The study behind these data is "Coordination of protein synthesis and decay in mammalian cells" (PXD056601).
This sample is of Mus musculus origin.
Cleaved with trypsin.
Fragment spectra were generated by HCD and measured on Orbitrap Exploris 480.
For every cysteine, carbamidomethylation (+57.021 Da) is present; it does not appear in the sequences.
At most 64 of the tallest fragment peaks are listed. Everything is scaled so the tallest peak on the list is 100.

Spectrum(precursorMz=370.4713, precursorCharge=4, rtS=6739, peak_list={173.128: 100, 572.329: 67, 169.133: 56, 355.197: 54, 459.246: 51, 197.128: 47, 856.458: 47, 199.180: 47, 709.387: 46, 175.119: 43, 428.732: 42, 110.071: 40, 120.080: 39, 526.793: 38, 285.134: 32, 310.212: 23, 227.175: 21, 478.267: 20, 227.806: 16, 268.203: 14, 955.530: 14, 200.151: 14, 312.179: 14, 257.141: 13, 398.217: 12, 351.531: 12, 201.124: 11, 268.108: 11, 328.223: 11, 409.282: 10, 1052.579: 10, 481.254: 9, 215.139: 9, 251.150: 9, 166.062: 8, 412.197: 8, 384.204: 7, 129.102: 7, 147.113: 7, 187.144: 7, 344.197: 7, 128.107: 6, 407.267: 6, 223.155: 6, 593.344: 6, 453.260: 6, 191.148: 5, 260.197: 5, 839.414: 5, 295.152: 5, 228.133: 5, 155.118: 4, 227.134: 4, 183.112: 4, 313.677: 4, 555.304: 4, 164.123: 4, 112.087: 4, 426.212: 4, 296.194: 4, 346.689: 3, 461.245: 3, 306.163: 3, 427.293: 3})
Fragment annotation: 110.071 [Imm-H], 112.087 [Imm-R-NH3], 120.080 [Imm-F], 169.133 [internal VP-CO], 173.128 [internal TV-CO], 175.119 [y1], 183.112 [internal TV-H2O], 187.144 [internal IT-CO], 197.128 [internal VP], 199.180 [a2], 201.124 [internal TV], 215.139 [internal IT], 223.155 [internal HL-CO], 227.175 [b2], 251.150 [internal HL], 257.141 [internal FH-CO], 285.134 [internal FH], 295.152 [y2-NH3], 310.212 [b3-H2O], 312.179 [y2], 328.223 [b3], 344.197 [internal PVF], 351.531 [y8³⁺], 355.197 [y5²⁺], 384.204 [internal VFH], 398.217 [internal FHL], 409.282 [b4-H2O], 427.293 [b4], 428.732 [y6²⁺], 459.246 [y3], 478.267 [y7²⁺], 481.254 [internal PVFH], 526.793 [y8²⁺], 555.304 [y4-NH3], 572.329 [y4], 709.387 [y5], 856.458 [y6], 955.530 [y7], 1052.579 [y8]
Putative IDs: {"IITVPVFHLFHR": 0.99}
Chemical formula: C73H111N19O14
Error: +0.2 ppm
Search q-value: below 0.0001
Precursor neutral mass: 1477.856 Da